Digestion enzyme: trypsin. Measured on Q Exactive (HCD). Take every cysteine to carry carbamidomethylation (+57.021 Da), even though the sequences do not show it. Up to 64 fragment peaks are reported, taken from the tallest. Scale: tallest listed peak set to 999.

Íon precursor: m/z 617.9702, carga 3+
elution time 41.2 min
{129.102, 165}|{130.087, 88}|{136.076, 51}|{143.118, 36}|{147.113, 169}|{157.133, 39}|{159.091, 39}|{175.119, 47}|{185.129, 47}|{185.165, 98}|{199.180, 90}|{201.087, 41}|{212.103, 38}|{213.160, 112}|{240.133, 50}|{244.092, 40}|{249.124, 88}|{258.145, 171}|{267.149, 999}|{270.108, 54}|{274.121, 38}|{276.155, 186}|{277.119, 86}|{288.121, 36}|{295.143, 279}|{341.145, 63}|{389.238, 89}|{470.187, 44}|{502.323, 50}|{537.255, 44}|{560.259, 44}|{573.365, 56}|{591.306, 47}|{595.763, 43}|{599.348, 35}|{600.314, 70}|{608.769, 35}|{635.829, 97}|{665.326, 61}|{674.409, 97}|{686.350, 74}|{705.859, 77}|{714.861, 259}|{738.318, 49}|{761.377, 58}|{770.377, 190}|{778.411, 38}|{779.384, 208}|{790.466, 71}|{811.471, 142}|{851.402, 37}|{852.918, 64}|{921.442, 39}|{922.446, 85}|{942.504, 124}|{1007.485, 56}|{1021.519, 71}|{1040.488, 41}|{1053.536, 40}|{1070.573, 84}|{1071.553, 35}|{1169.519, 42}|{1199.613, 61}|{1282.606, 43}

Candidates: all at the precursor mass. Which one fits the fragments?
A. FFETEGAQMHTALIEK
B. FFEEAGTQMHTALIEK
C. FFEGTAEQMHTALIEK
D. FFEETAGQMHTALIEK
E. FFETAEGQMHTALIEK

FFEGTAEQMHTALIEK, listed as C.

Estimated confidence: confident, 99%
Assigned peaks: 267.15 is a2; 295.14 is b2; 714.86 is y13^2+; 779.38 is y14^2+; 770.38 is y14-18^2+; 276.16 is y2; 258.15 is y2-18; 147.11 is y1; 129.10 is y1-18; 811.47 is y7; 942.50 is y8; 635.83 is y11^2+; 674.41 is y6; 389.24 is y3; 130.09 is y1-17; 249.12 is int. FE-28; 277.12 is int. FE; 1070.57 is y9; 705.86 is y13-18^2+; 686.35 is y12^2+; 600.31 is y10^2+; 852.92 is y15^2+; 1199.61 is y10; 573.37 is y5; 270.11 is int. EGT-18; 502.32 is y4; 591.31 is y10-18^2+; 185.13 is int. AL; 201.09 is int. AE; 1053.54 is y9-17; 157.13 is int. AL-28; 288.12 is int. EGT